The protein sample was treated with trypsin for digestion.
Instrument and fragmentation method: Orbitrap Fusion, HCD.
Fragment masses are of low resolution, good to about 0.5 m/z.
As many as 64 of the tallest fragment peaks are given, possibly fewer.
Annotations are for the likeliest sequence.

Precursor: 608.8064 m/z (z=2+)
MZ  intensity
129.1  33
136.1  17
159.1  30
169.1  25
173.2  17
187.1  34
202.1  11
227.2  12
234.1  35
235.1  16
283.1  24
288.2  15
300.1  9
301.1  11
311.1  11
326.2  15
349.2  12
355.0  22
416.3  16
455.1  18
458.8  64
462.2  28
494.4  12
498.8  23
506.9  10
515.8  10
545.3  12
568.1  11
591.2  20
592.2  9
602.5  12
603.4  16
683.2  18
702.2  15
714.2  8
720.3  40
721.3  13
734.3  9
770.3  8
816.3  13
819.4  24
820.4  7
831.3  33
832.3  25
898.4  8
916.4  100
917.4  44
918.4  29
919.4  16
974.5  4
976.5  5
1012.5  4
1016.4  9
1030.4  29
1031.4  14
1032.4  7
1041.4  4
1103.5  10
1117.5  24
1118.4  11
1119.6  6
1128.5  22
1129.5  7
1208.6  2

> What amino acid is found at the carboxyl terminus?
That is lysine (K).

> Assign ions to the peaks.
y8 at 916.4, y8^2 at 458.8, y8 iso1 at 917.4, y6 at 720.3, y2 at 234.1, b2 at 187.1, y1-H2O at 129.1, a2 at 159.1, y9 at 1030.4, y4 at 462.2, b2-H2O at 169.1, b3-H2O at 283.1, y10 at 1117.5, y7 at 819.4, y5 at 591.2, y9 iso1 at 1031.4, y6 iso1 at 721.3, y3 at 349.2, b3 at 301.1, y10 iso1 at 1118.4, y9^2 at 515.8, y5 iso1 at 592.2, y8-H2O at 898.4, y7 iso1 at 820.4, y9-H2O at 1012.5

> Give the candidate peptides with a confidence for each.
VSNPVEELDSK
P(correct): 99%

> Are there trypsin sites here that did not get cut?
Zero missed sites.

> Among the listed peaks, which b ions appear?
b2 and b3.

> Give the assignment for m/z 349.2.
What appears at m/z 349.2 is y3, namely the last 3 residues (DSK), charge 1+.